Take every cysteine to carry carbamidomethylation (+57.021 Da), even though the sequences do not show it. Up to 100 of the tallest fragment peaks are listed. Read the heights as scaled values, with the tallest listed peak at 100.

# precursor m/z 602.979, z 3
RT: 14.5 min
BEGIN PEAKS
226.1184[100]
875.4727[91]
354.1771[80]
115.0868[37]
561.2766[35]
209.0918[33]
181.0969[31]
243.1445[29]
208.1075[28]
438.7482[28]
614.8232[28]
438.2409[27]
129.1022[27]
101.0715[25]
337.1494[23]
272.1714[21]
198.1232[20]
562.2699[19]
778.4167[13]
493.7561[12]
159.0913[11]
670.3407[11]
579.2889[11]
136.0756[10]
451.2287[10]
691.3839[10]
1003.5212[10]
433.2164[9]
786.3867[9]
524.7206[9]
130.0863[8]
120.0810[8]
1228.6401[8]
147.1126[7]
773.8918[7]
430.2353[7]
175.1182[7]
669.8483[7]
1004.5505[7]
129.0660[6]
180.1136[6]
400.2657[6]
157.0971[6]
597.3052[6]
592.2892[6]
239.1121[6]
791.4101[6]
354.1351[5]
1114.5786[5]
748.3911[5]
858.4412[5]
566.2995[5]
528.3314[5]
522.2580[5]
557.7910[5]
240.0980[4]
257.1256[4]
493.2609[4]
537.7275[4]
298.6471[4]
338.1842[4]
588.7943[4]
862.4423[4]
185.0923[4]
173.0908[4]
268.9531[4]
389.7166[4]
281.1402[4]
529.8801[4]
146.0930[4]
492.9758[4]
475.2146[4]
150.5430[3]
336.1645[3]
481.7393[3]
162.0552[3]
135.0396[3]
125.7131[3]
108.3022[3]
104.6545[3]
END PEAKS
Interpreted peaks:
226.1184,b2
875.4727,y7
354.1771,int. PQQ
561.2766,b5-18
209.0918,b2-17
208.1075,b2-18
614.8232,y10^2
438.2409,y7^2
101.0715,a1
272.1714,y2
198.1232,a2
778.4167,y6
493.7561,y8-17^2
670.3407,y11-17^2
579.2889,b5
136.0756,Imm-Y
451.2287,b4
691.3839,y5
1003.5212,y8
433.2164,b4-18
786.3867,b7-18
1228.6401,y10
175.1182,y1
669.8483,y11-18^2
400.2657,y3
157.0971,int. PS-28
597.3052,precursor-17^3
791.4101,y13^2
858.4412,y7-17
566.2995,y9^2
528.3314,y4
557.7910,y9-17^2
257.1256,int. QQ
493.2609,y8-18^2
185.0923,int. PS
389.7166,y6^2
Match: QPPQQPQQPSYQKPR
ID confidence: near certain
Modifications: none; Molecular formula: C79H123N25O24; Calculated monoisotopic mass: 1805.9173 Da; Bonds covered: 12 of 14; Organism: Salmo salar

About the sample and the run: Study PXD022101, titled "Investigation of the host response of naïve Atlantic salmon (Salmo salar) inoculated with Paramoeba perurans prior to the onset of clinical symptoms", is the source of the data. Species of origin: Salmo salar. Naive Atlantic salmon were challenged with the amoeba Paramoeba perurans, the cause of amoebic gill disease, and gill and serum were sampled from unchallenged controls and at 2, 3, 4, 7, 9, 11 and 14 days post-inoculation (four fish per timepoint). Label-free proteomics compared each timepoint with naive controls to characterise the early host immune response. This deposit holds serum runs only. Sample conditions: material: blood serum. Peptides were generated by digestion with trypsin. How were the spectra acquired? On Q Exactive, using HCD.